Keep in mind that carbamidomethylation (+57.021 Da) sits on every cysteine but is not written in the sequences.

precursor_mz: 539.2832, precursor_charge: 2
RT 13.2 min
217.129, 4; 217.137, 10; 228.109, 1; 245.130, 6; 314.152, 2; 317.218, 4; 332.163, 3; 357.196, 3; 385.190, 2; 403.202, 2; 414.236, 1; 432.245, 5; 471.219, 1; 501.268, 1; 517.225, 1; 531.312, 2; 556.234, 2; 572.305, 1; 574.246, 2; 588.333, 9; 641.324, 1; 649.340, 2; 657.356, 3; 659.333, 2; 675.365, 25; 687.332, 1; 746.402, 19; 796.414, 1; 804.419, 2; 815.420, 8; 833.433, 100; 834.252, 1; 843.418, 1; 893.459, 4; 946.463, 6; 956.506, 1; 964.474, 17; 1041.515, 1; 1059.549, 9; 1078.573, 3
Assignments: 317.218 y3 +GIK; 432.245 y4 +D; 531.312 y5 +V; 588.333 y6 +G; 675.365 y7 +S; 746.402 y8 +A; 833.433 y9 +S; 964.474 y10 +M; 245.130 b2 +LM; 332.163 b3 +S; 403.202 b4 +A; 414.236 y4-18; 657.356 y7-18; 815.420 y9-18; 946.463 y10-18; 314.152 b3-18; 385.190 b4-18; 217.137 a2
Match: LMSASGVDGIK, firm, 99%
Theoretical neutral mass: 1076.5536 Da
Error: -1.6 ppm
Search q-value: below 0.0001
Species: Akkermansia muciniphila
Measured neutral mass: 1076.552 Da
Order not shown by the fragments: G9-K11

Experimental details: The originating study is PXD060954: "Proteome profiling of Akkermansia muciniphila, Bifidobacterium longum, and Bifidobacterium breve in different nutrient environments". Biological source: Akkermansia muciniphila ATCC BAA-835. Experimental condition: strain: ATCC BAA-835; treatment: monoculture; medium: BHI base medium; material: cell pellet; time: 24 h. The proteins had been digested by trypsin. The mass spectrometer used for acquisition was timsTOF Pro.